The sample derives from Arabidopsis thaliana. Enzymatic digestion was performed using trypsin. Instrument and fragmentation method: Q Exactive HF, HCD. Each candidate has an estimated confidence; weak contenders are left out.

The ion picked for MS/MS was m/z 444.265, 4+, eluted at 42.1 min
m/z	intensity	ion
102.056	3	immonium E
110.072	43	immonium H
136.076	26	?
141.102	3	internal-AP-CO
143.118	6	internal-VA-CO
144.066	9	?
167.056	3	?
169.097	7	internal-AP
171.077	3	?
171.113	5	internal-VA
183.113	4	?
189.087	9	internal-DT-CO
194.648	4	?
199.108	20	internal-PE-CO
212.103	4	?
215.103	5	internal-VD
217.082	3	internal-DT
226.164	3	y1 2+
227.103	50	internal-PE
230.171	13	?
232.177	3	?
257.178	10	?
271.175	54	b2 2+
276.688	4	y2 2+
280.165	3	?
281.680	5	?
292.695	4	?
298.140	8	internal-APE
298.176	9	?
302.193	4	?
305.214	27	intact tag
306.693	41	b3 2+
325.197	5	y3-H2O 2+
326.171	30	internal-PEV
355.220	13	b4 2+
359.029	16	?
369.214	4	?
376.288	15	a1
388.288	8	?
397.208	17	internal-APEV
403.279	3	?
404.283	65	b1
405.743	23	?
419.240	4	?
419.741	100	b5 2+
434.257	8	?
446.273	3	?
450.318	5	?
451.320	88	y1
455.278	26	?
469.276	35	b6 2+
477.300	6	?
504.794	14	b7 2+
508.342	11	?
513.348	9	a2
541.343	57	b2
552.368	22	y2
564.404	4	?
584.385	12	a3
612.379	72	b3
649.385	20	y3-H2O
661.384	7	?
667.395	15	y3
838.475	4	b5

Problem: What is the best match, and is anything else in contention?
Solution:
1. [TMTpro]-VHAPEVAVDTK[TMTpro] (prob. 99%)

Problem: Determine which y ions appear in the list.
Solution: y1, y2 and y3.